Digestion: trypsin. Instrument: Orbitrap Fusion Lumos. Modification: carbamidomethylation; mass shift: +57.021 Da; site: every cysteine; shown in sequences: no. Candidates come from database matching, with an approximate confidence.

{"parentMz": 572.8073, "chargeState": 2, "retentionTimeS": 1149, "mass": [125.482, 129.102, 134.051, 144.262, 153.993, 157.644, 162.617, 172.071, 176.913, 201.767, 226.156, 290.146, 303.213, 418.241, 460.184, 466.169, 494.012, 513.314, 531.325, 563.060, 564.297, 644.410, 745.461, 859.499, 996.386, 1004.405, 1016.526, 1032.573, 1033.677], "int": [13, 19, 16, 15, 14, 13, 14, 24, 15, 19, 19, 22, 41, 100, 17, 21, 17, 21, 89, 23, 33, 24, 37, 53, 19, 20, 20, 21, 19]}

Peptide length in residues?
10 amino acid residues.

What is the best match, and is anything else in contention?
1. NGNNTILDRK | 0.99

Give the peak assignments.
418.241 y3
531.325 y4
859.499 y7
303.213 y2
745.461 y6
564.297 precursor-NH3^2
644.410 y5
172.071 b2
513.314 y4-H2O
129.102 y1-H2O

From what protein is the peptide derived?
Secretion system C-terminal sorting domain-containing protein (Fjoh_1188, A5FKP5), residues 1078 to 1087.

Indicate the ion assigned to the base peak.
The ion y3 gives the peak at m/z 418.241; it corresponds to the last 3 residues (DRK), charge 1+.